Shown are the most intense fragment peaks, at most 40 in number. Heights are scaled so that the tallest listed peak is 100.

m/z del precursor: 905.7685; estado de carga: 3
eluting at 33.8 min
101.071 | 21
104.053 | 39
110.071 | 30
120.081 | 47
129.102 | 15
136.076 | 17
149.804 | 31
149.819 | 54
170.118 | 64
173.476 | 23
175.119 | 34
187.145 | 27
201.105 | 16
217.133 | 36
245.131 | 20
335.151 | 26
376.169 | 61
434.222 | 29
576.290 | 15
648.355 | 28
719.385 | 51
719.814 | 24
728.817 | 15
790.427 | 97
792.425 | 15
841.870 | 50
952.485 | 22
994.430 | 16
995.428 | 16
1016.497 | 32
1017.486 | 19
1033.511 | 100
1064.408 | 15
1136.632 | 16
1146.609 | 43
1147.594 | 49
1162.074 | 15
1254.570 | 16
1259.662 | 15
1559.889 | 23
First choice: MPFPVNHGASSEDSLLQDAAK[hydroxyisobutyryl]VC[Carbamidomethyl]R - 0.40
Neutral mass: 2714.284 Da
Fragment matches:
imm. Q: 101.071
imm. M: 104.053
imm. H: 110.071
imm. F: 120.081
y1+: 175.119
a2+: 201.105
internal PF-CO: 217.133
internal PF: 245.131
y2+: 335.151
b3+: 376.169
y3+: 434.222
internal PVNHGA: 576.290
y4+: 648.355
y5+: 719.385
b14-H2O++: 719.814
b14++: 728.817
y6+: 790.427
y8-NH3+: 1016.497
y8+: 1033.511
y9+: 1146.609
y21-NH3++: 1162.074
b12+: 1254.570
y10+: 1259.662

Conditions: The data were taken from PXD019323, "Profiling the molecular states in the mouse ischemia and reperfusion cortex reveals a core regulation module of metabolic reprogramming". organism=Mus musculus. The protease used was trypsin. Setup: Q Exactive Plus, HCD.